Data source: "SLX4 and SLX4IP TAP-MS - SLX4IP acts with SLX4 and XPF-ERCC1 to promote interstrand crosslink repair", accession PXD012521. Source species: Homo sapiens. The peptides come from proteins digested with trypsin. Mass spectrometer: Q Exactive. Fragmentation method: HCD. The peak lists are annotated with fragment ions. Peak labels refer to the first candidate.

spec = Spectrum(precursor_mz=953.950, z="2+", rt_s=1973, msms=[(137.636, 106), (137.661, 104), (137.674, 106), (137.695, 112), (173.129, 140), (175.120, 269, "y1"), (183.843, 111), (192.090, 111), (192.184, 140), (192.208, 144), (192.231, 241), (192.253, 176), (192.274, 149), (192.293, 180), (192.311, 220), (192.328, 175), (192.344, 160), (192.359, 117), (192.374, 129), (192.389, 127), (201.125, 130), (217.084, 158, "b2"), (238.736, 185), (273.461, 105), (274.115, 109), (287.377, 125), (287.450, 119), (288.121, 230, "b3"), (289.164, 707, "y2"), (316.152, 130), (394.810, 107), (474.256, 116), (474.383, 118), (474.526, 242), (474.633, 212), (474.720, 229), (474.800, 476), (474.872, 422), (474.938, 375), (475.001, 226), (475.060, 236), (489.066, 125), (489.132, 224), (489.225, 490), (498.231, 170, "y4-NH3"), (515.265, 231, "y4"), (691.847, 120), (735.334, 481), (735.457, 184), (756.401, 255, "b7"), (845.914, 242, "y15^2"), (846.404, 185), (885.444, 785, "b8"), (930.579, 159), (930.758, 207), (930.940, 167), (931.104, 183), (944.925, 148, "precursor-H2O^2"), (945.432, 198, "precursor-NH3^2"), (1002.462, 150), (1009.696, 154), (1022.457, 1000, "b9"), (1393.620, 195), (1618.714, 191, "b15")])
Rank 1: SEAVLQQEDEGALPENR + a sodium ion in place of a proton (+21.982 Da) (site open)
Match confidence: 90%
Other candidates: none
Source protein: Structure-specific endonuclease subunit SLX4 (SLX4, Q8IY92)
Organism: Homo sapiens